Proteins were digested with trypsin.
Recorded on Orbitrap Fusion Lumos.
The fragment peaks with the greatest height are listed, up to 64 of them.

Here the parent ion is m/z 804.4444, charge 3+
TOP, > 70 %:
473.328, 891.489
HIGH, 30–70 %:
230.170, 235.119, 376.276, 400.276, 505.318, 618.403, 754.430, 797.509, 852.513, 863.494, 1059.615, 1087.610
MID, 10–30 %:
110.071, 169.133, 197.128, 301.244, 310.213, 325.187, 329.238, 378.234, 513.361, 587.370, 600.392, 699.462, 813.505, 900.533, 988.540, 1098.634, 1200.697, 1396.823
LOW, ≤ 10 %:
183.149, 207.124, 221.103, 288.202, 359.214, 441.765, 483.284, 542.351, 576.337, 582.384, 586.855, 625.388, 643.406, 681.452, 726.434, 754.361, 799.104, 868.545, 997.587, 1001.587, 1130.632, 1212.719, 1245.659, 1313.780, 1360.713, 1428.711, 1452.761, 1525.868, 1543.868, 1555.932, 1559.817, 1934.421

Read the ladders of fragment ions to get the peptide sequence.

For the precursor at m/z 804.4444 in charge state 3+, the neutral mass is 2410.311 Da.

y-ion series, C-terminus onward, starting at 19.018 (water plus a proton):
y1 376.276: +357.258 = K(+229.16)
y2 505.318: +129.042 = E
y3 618.403: +113.085 = L/I
y5 852.513: +234.110 = a gap that could be A + Y, or F + S, or H + P
Last y -> MH+ (whole peptide): 1558.81 = a stretch that the mass alone does not identify

b ions: N-terminus first, starting mass one proton (1.007):
b1 329.238: +328.231 = V with the terminal +229.16
b2 400.276: +71.038 = A
b3 513.361: +113.085 = L/I
b4 600.392: +87.031 = S
b5 699.462: +99.070 = V
b6 813.505: +114.043 = N
b7 900.533: +87.028 = S
b8 1001.587: +101.054 = T
b9 1130.632: +129.045 = E
b10 1245.659: +115.027 = D
b? 1559.817: +314.158 = a stretch that the mass alone does not identify

Result: [TMT6plex]-VALSVNSTED[314.158 Da][234.110 Da]LEK[TMT6plex], incomplete where a mass is shown. Mass does not tell L from I, so L stands for either.

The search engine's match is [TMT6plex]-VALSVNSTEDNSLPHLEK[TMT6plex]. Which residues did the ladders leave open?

NSL accounts for the 314.158 gap (calc. 314.159).
PH accounts for the 234.110 gap (calc. 234.112).
Peptide mass: 2410.311 Da (calculated).

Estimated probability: 0.99
Peak annotations: y5 = 852.513; y1 = 376.276; whole tag = 230.170; b2 = 400.276; y3 = 618.403; y2 = 505.318; b1 = 329.238; imm(H) = 110.071; b4 = 600.392; y4^2+ = 378.234; b3 = 513.361; a1 = 301.244; b5 = 699.462; b6 = 813.505; b7 = 900.533; b5-H2O = 681.452; b10 = 1245.659; b4-H2O = 582.384; b8 = 1001.587; b9 = 1130.632; b12-H2O = 1428.711; b13 = 1559.817